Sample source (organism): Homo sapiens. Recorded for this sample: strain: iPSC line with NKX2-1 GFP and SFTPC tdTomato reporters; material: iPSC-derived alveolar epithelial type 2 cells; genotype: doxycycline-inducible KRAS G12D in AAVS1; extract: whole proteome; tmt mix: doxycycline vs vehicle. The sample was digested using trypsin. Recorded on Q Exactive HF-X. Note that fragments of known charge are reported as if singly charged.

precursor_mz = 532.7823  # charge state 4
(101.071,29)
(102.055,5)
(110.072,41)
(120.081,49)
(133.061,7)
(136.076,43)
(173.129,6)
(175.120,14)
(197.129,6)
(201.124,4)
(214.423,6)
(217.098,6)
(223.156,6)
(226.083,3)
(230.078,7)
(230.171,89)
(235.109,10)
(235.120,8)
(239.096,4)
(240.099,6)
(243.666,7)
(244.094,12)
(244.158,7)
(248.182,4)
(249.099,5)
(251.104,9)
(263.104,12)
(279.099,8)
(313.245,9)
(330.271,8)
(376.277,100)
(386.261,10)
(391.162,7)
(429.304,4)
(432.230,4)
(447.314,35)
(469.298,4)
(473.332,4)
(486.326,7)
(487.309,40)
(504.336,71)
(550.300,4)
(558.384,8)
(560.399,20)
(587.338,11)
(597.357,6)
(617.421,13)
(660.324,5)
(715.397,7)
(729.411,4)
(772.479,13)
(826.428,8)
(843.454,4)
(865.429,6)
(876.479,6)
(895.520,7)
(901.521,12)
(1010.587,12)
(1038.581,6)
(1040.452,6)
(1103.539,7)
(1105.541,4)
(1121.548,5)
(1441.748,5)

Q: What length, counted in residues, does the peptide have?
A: Its length is 13 residues.

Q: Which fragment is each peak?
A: 376.277 [y1+ +K(+229.16)] | 504.336 [y2+ +Q] | 617.421 [y3+ +L] | 263.104 [b2+ +FD] | 391.162 [b3+ +Q] | 876.479 [b5+ +QK(+229.16)] | 1105.541 [b7+ +ND] | 486.326 [y2-H2O+] | 487.309 [y2-NH3+] | 244.158 [y2-NH3++] | 235.109 [a2+] | 230.078 [internal-ND] | 244.094 [internal-DQ] | 251.104 [internal-DY-CO] | 279.099 [internal-DY] | 587.338 [internal-K(+229.16)ND] | 715.397 [internal-QK(+229.16)ND] | 729.411 [internal-DQQK(+229.16)] | 101.071 [imm Q] | 120.081 [imm F] | 136.076 [imm Y] | 230.171 [cleaved tag]

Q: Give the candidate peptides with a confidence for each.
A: FDQQK(+229.16)NDYDQLQK(+229.16)
Match confidence: 99%

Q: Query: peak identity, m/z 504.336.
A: m/z 504.336 is assigned as y2+, that is, the last 2 residues (QK), charge 1+.

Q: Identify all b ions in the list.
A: b2, b3, b5 and b7.

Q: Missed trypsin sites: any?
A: Missed cleavages: 1; C-terminal to K5.

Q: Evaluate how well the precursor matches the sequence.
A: Against the calculated m/z of 532.7823, the error is -0.1 ppm.